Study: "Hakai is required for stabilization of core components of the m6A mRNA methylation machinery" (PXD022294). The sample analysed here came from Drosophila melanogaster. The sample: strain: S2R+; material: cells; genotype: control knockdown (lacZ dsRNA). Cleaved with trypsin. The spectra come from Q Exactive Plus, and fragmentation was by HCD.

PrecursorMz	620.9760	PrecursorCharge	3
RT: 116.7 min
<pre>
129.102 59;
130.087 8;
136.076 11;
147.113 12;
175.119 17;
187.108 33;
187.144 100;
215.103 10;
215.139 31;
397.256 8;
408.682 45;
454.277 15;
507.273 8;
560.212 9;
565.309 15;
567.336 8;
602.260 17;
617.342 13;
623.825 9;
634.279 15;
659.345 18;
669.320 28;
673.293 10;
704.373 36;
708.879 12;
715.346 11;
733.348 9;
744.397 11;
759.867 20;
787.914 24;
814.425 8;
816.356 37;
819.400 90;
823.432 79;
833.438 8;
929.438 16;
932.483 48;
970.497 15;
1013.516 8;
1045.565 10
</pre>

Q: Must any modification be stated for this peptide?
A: Yes, the peptide is modified: oxidation on M7.

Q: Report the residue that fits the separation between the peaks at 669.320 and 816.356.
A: The two peaks differ by 147.036; this matches methionine (M) with oxidation, residue mass 147.035.

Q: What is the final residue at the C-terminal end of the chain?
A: K, that is, lysine.

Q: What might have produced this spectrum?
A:
1. DVKPDNM(+15.99)LLDSYGHLK - firm, 99%

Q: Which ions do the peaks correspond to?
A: 129.102 is y1-H2O; 130.087 is y1-NH3; 136.076 is imm(Y); 147.113 is y1; 187.108 is a2; 215.103 is b2; 397.256 is y3; 408.682 is b7(2+); 454.277 is y4; 617.342 is y5; 669.320 is b6; 704.373 is y6; 759.867 is y13(2+); 816.356 is b7; 819.400 is y7; 929.438 is b8; 932.483 is y8; 1045.565 is y9